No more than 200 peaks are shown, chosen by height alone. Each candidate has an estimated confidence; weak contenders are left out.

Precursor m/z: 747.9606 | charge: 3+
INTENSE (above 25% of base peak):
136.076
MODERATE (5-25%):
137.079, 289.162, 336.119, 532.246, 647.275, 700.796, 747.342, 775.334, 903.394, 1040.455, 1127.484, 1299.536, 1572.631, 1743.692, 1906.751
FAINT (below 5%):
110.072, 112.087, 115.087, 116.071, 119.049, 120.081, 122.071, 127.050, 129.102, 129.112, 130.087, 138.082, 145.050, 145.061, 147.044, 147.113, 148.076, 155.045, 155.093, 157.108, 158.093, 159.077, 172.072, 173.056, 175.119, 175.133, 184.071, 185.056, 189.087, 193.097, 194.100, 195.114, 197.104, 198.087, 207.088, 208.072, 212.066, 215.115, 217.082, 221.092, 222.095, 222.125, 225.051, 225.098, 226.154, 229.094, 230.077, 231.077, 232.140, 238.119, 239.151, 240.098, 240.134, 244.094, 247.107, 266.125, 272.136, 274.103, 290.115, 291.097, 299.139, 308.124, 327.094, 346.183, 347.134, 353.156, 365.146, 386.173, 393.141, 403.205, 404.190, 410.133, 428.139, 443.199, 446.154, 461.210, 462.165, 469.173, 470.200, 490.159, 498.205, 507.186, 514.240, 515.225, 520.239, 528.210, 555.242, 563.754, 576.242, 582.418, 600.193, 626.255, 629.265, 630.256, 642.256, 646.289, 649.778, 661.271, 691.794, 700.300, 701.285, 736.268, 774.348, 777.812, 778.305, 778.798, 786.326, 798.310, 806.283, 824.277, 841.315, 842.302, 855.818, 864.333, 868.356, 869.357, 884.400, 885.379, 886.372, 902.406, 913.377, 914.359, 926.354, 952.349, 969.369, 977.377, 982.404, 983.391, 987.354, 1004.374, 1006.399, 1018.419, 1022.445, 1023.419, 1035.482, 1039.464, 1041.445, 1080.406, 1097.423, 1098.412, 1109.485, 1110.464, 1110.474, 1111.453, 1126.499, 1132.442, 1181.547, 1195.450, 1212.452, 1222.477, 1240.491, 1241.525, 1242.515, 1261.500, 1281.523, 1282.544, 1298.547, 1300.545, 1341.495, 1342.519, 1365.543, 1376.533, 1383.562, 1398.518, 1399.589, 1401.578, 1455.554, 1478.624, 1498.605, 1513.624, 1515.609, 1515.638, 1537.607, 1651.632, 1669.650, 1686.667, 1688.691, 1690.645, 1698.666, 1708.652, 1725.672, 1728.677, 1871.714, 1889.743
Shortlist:
* DGYYGN[Deamidated]GDTGDSHQQNENGGR	80%
* DGYYGNGDTGDSHQQN[Deamidated]ENGGR	5%
* something else	15%
Assignments (top candidate): [(175.12, "y_1"), (232.14, "y_2"), (289.16, "y_3"), (403.21, "y_4"), (532.25, "y_5"), (646.29, "y_6"), (774.35, "y_7"), (902.41, "y_8"), (1039.46, "y_9"), (520.24, "y_9^2+"), (1126.50, "y_10"), (563.75, "y_10^2+"), (1241.53, "y_11"), (1298.55, "y_12"), (649.78, "y_12^2+"), (1399.59, "y_13"), (700.30, "y_13^2+"), (786.33, "y_15^2+"), (1686.67, "y_16"), (1743.69, "y_17"), (1906.75, "y_18"), (173.06, "b_2"), (336.12, "b_3"), (855.82, "b_16^2+"), (157.11, "y_1-18"), (158.09, "y_1-17"), (215.12, "y_2-17"), (272.14, "y_3-17"), (514.24, "y_5-18"), (515.23, "y_5-17"), (629.27, "y_6-17"), (884.40, "y_8-18"), (885.38, "y_8-17"), (1022.45, "y_9-17"), (555.24, "y_10-17^2+"), (1281.52, "y_12-17"), (691.79, "y_13-17^2+"), (777.81, "y_15-17^2+"), (1669.65, "y_16-17"), (1725.67, "y_17-18"), (155.05, "b_2-18"), (145.06, "a_2"), (308.12, "a_3"), (159.08, "int. TG"), (172.07, "int. NG"), (189.09, "int. DT-28"), (193.10, "int. GY-28"), (197.10, "int. SH-28"), (207.09, "int. SH-18"), (217.08, "int. DT"), (221.09, "int. GY"), (225.10, "int. SH"), (229.09, "int. NGG"), (230.08, "int. GN[Deamidated]G"), (244.09, "int. NE"), (266.13, "int. HQ"), (274.10, "int. GDT"), (353.16, "int. SHQ"), (393.14, "int. YGN[Deamidated]G"), (110.07, "imm. H"), (112.09, "imm. R-17"), (129.11, "imm. R"), (136.08, "imm. Y"), (137.08, "imm. Y M+1"), (138.08, "imm. Y M+2"), (194.10, "int. GY-28 M+1"), (222.10, "int. GY M+1")]

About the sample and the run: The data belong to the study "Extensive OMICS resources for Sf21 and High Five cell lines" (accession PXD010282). The study's record names Spodoptera frugiperda and Trichoplusia ni. Recorded for this sample: strain: Sf21; material: cells; extract: tryptic peptides, high pH reversed-phase prefractionated; method: MaxQuant Andromeda peak list, HCD FTMS. Enzyme: trypsin. Fragment m/z values are singly charged equivalents where a charge could be assigned, and as recorded otherwise.